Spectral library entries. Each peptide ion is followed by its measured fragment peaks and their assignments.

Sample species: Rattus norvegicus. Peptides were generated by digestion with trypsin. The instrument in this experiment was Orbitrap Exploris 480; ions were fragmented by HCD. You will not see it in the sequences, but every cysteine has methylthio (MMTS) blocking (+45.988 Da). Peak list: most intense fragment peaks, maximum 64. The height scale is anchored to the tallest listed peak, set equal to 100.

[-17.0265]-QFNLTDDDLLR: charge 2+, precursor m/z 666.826
110.071/3, 120.081/15 "immonium F", 129.102/2, 136.076/5, 147.112/2, 157.133/2, 175.119/15 "y1+", 183.112/2, 187.144/2 "internal LT-CO", 197.129/2 "internal LT-H2O",
199.180/2 "internal LL-CO", 200.139/7 "internal NL-CO", 215.139/4 "internal LT", 227.175/2 "internal LL", 228.134/3 "internal NL", 231.113/17 "a2+", 259.108/15 "b2+", 262.118/2 "internal FN", 284.159/2, 288.203/7 "y2+",
294.142/2, 328.129/6, 329.181/2 "internal NLT", 345.154/4 "a3+", 373.150/75 "b3+", 401.287/10 "y3+", 441.214/3, 458.241/6 "a4+", 471.747/2 "y8-H2O++", 486.235/6 "b4+",
487.232/2, 511.745/2, 516.315/11 "y4+", 520.255/2, 528.769/3 "y9-H2O++", 542.266/2, 552.248/3, 569.271/2 "b5-H2O+", 570.257/6 "b5-NH3+", 587.283/8 "b5+",
599.311/2, 631.340/18 "y5+", 640.296/2, 642.353/2, 649.308/7, 651.300/2, 657.818/3 "precursor-H2O++", 728.357/3 "y6-H2O+", 746.367/48 "y6+", 801.449/4,
803.393/2, 829.405/7 "y7-H2O+", 841.446/3, 847.415/100 "y7+", 857.407/2, 872.484/2, 873.463/2, 913.461/2, 942.485/3 "y8-H2O+", 943.500/2,
948.489/2, 960.502/12 "y8+", 970.482/2, 971.546/2
ID confidence: very high